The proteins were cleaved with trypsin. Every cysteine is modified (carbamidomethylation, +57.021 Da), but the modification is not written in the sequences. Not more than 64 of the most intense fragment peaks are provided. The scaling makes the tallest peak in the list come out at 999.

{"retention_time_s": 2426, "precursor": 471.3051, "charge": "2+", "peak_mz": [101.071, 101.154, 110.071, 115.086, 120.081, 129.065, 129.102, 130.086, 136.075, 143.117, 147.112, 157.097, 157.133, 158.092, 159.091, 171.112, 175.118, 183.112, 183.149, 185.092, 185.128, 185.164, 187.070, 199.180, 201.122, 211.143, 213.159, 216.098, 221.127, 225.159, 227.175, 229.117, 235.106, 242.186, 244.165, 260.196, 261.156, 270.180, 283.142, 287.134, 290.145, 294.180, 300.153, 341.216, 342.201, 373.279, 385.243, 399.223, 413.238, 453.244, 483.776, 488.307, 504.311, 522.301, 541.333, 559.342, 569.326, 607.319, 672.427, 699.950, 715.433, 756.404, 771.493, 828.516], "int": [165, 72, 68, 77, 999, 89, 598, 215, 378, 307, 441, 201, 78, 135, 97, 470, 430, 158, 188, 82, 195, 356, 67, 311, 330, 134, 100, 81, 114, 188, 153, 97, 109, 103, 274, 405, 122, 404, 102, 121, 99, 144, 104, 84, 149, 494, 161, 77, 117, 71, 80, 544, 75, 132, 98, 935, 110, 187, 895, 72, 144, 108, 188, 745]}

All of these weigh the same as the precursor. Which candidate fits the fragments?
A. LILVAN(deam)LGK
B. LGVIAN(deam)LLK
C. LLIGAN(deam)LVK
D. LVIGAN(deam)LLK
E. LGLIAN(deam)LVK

B; LGVIAN(deam)LLK.

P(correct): 0.99
Marked peaks:
129.102 y_1-H2O
130.086 y_1-NH3
143.117 a_2
147.112 y_1
157.097 int(GV)
157.133 int(IA-CO)
171.112 b_2
185.128 int(IA)
185.164 int(VI-CO)
187.070 int(AN(deam))
199.180 int(LL-CO)
201.122 int(N(deam)L-CO)
213.159 int(VI)
227.175 int(LL)
229.117 int(N(deam)L)
242.186 a_3
260.196 y_2
270.180 b_3
300.153 int(IAN(deam))
341.216 int(GVIA)
342.201 int(N(deam)LL)
373.279 y_3
399.223 int(VIAN(deam))
413.238 int(IAN(deam)L)
488.307 y_4
541.333 a_6
559.342 y_5
569.326 b_6
672.427 y_6
771.493 y_7
828.516 y_8